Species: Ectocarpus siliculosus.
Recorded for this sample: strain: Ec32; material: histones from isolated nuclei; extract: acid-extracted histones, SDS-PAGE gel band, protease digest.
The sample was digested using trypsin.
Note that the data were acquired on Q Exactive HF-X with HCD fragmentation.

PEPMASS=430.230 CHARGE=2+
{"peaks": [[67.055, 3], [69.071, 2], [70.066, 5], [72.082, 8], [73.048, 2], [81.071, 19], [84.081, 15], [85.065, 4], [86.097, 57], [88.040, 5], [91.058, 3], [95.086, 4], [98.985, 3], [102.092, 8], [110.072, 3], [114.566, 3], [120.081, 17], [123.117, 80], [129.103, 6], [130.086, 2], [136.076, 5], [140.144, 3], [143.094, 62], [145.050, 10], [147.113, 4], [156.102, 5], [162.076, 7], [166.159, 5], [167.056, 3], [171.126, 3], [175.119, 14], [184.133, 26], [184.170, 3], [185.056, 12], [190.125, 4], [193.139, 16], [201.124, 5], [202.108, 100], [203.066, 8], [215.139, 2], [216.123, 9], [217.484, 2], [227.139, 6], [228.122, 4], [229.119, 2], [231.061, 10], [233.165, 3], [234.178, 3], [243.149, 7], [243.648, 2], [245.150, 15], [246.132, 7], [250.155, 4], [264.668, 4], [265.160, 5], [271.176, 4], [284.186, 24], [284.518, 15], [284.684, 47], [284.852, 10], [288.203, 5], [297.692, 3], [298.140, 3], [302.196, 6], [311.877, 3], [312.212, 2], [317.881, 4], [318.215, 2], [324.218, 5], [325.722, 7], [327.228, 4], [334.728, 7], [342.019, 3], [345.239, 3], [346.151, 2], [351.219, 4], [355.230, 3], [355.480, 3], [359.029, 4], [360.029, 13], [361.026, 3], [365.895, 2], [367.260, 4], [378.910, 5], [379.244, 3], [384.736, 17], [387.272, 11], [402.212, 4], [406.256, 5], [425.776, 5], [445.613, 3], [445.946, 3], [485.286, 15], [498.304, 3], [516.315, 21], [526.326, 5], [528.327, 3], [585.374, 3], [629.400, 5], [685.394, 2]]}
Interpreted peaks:
175.119: y1 +R
288.203: y2 +L
387.272: y3 +V
516.315: y4 +E
629.400: y5 +I
231.061: b2 +DD
271.176: y2-NH3
498.304: y4-H2O
88.040: a1
203.066: a2
72.082: imm(V)
86.097: imm(L/I)
Best hit: DDIEVLR (prob. 98%)
PTMs: none | Intensity explained: 16% | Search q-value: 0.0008 | Source protein: Uncharacterized protein (Esi_0006_0221, D8LQP1) | Residues: 37-43 | Species: Ectocarpus siliculosus